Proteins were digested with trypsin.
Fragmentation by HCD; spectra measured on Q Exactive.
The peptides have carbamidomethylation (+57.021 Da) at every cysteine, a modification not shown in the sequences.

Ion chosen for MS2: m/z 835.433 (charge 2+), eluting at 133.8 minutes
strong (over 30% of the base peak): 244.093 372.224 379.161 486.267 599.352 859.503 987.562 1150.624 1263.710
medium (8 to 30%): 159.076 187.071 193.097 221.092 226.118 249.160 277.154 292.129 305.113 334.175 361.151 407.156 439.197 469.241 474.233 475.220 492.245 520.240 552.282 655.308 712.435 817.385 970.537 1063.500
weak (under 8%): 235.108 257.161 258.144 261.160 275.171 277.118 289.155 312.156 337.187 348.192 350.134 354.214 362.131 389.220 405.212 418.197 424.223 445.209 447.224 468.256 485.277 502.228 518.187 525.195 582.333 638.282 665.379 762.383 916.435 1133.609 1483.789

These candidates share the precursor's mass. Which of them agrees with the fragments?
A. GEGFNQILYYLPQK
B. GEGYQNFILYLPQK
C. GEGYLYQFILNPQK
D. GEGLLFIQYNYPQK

C, GEGYLYQFILNPQK.

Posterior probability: 99%
Peak identities: 159.08 [a2] | 187.07 [b2] | 193.10 [internal GY-CO] | 221.09 [internal GY] | 226.12 [internal PQ] | 244.09 [b3] | 249.16 [internal YL-CO] | 257.16 [y2-H2O] | 258.14 [y2-NH3] | 261.16 [internal FI] | 275.17 [y2] | 277.15 [internal YL] | 292.13 [internal YQ] | 334.18 [internal GYL] | 350.13 [internal EGY] | 354.21 [y3-H2O] | 372.22 [y3] | 379.16 [a4] | 389.22 [internal QFI] | 405.21 [internal LYQ] | 407.16 [b4] | 439.20 [internal YQF] | 468.26 [y4-H2O] | 469.24 [y4-NH3] | 486.27 [y4] | 492.25 [a5] | 502.23 [b5-H2O] | 520.24 [b5] | 552.28 [internal LYQF] | 599.35 [y5] | 712.44 [y6] | 859.50 [y7] | 970.54 [y8-NH3] | 987.56 [y8] | 1150.62 [y9] | 1263.71 [y10] | 1483.79 [y12]